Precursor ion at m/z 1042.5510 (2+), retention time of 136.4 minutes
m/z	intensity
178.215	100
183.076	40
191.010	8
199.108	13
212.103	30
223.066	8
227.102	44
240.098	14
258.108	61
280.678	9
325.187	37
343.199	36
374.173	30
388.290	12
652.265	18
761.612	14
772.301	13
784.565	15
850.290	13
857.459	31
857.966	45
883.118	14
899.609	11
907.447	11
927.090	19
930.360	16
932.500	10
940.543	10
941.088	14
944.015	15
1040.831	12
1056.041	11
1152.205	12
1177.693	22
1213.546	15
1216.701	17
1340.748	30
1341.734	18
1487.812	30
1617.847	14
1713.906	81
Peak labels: 388.290 is y3, 784.565 is y7, 1177.693 is y10, 1340.748 is y11, 1487.812 is y12, 1713.906 is y14, 857.459 is y14^2, 258.108 is b3, 183.076 is b2-18, 240.098 is b3-18, 374.173 is int. PEF, 652.265 is int. PEFYD, 857.966 is y14^2 M+1
Top hit: EAGIPEFYDYDVALIKLK [fairly confident]
PTMs: none; Error: -0.1 ppm; Backbone bonds with an ion: 7 of 17; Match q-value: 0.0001; Neutral mass: 2083.087 Da; Residues the ladder does not order: E1-G3, P5-E6, D9-D11, V12-I15, K16-K18

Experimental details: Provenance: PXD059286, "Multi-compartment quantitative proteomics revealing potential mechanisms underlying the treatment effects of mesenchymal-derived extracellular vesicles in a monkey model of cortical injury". Organism(s): Macaca mulatta. Digest: trypsin. The instrument in this experiment was Orbitrap Fusion Lumos; ions were fragmented by HCD.